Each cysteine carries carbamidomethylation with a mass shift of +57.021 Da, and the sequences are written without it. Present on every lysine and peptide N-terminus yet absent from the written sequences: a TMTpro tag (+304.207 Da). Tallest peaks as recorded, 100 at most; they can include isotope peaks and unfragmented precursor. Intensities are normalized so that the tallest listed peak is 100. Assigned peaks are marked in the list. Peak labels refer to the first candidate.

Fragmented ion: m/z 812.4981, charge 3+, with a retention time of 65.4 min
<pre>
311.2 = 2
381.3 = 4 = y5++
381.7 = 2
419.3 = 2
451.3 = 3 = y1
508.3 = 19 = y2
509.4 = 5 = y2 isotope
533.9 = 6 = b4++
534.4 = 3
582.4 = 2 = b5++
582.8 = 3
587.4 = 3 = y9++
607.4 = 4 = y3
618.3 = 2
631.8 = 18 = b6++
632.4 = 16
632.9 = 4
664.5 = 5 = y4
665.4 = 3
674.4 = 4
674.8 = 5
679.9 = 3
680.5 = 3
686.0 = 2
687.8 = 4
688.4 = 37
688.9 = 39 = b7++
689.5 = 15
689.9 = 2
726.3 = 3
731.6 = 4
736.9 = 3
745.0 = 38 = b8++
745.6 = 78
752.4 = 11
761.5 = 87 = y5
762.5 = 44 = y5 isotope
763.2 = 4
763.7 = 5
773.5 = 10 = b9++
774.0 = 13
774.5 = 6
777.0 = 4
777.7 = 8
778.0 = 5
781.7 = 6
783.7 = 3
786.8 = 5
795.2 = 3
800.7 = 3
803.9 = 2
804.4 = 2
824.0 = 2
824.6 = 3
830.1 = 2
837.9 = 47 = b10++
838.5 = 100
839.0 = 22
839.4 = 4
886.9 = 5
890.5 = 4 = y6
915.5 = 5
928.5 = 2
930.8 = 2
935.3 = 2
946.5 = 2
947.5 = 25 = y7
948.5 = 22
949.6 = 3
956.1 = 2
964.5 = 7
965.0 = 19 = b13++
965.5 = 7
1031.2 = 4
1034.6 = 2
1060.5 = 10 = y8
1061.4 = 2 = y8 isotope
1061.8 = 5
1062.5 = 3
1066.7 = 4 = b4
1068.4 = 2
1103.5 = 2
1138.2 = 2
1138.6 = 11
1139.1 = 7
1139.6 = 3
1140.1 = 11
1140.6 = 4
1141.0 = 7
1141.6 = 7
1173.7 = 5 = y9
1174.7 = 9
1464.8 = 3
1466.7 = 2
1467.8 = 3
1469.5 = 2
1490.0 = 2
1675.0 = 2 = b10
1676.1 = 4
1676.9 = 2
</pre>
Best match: TKNNPVLIGEPGVGK
Reliability: 99%
Modifications: only the fixed ones | Chemical formula: C91[13C]21H190N22[15N]6O30 | Monoisotopic mass: 2434.4729 Da | Mass error: -0.2 ppm | Cleavages seen: 11 of 14 | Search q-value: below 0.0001 | Neutral mass: 2434.472 Da | Order not fixed by the main ion series: T1-N4

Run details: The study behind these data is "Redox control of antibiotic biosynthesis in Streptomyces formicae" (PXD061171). The sample was obtained from Streptomyces formicae. Experimental condition: material: whole-cell biomass; medium: SFM agar; time: 5 days growth. The proteins were cleaved with trypsin. Mass spectrometer: Orbitrap Eclipse. Fragmentation method: CID. Fragment masses are of low resolution, good to about 0.5 m/z.